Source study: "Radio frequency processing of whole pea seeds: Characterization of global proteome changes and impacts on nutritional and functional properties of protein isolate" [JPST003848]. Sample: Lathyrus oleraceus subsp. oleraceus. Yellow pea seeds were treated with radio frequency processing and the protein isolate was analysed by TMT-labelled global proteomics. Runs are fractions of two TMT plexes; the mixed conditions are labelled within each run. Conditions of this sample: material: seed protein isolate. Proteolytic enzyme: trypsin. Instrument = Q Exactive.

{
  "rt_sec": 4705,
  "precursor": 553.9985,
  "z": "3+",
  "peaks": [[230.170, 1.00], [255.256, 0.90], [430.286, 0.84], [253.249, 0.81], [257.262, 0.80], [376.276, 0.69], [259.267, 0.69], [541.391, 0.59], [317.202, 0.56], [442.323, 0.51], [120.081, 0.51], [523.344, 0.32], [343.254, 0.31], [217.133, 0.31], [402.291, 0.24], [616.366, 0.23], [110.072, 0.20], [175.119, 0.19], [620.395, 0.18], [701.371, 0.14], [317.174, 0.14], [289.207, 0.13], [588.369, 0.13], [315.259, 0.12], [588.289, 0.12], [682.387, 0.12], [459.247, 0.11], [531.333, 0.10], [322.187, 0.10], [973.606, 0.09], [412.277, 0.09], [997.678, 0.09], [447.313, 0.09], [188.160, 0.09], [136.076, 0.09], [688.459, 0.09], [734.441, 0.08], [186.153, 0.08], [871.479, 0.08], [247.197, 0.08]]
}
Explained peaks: 175.12 y1+ +R, 322.19 y2+ +F, 459.25 y3+ +H, 588.29 y4+ +E, 701.37 y5+ +L, 871.48 y7+ +GL, 343.25 b1+ +(tmt)-I, 442.32 b2+ +V, 541.39 b3+ +V, 688.46 b4+ +F, 315.26 a1+, 110.07 immonium H, 120.08 immonium F, 230.17 intact tag
ID: (tmt)-IVVFTGLLEHFR
Match probability: 0.99
Monoisotopic mass: 1658.9711 Da
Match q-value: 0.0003
Precursor neutral mass: 1658.974 Da
Stretches of unproven order: G6-L7